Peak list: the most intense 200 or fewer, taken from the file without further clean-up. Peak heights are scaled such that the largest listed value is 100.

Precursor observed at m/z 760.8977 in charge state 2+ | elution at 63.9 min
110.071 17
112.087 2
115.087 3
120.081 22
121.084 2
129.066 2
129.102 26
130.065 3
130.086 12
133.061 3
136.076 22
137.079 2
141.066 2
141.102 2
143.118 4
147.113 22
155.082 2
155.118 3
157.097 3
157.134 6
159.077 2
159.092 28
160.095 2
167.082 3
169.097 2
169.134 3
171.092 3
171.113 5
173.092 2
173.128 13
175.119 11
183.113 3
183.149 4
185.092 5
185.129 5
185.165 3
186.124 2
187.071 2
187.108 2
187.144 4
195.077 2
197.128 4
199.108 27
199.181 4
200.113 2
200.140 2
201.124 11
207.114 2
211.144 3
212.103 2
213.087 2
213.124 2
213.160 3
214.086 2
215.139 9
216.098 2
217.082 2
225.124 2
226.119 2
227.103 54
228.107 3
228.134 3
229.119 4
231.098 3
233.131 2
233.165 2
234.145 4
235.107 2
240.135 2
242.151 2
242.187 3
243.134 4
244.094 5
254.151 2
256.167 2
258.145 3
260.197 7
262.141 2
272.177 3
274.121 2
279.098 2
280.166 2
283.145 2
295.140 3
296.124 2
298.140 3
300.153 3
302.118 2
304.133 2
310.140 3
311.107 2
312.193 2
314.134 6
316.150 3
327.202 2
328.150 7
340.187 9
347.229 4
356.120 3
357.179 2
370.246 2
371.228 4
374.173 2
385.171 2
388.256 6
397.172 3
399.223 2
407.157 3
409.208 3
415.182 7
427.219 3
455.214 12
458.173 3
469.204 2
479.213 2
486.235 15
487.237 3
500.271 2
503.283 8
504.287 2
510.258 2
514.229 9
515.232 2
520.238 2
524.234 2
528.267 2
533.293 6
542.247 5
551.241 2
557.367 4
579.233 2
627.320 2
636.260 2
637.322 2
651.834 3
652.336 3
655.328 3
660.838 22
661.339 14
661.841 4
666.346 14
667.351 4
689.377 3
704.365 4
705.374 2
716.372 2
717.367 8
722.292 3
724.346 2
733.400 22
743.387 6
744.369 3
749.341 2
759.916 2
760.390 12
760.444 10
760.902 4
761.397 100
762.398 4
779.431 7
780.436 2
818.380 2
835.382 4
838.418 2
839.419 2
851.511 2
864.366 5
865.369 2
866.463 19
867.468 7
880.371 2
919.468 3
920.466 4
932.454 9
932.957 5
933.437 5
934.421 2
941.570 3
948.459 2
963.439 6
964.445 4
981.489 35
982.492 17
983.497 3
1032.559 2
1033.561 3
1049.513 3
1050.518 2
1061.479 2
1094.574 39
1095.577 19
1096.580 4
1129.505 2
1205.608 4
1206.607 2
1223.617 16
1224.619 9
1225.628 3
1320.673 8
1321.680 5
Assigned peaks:
mz,ion
147.113,y_1
260.197,y_2
388.256,y_3
503.283,y_4
666.346,y_5
779.431,y_6
866.463,y_7
981.489,y_8
1094.574,y_9
1223.617,y_10
1320.673,y_11
660.838,y_11++
201.124,b_2
427.219,b_4
655.328,b_6
129.102,y_1-H2O
130.086,y_1-NH3
242.187,y_2-H2O
370.246,y_3-H2O
371.228,y_3-NH3
1205.608,y_10-H2O
651.834,y_11-H2O++
183.113,b_2-H2O
280.166,b_3-H2O
409.208,b_4-H2O
637.322,b_6-H2O
724.346,b_7-H2O
173.128,a_2
399.223,a_4
296.124,SPE-H2O internal
298.140,IDS-H2O internal
314.134,SPE internal
316.150,IDS internal
340.187,PEI internal
357.179,DQI internal
407.157,YDQ internal
455.214,PEID internal
479.213,DSLY internal
520.238,LYDQ internal
542.247,PEIDS internal
136.076,imm. Y
137.079,imm. Y M+1
504.287,y_4 M+1
652.336,y_11-H2O++ M+1
661.339,y_11++ M+1
661.841,y_11++ M+2
667.351,y_5 M+1
780.436,y_6 M+1
867.468,y_7 M+1
982.492,y_8 M+1
983.497,y_8 M+2
1095.577,y_9 M+1
1096.580,y_9 M+2
1206.607,y_10-H2O M+1
1224.619,y_10 M+1
1225.628,y_10 M+2
1321.680,y_11 M+1
Leading candidate: LSPEIDSLYDQIK (confidence 99%)
Monoisotopic mass: 1519.7770 Da | Precursor error: +2.5 ppm | Cleavages seen: 11 of 12 | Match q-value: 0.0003 | Order not fixed by the main ion series: L1-S2

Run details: Protease used: trypsin. Spectra from Orbitrap Exploris 480, fragmentation method HCD.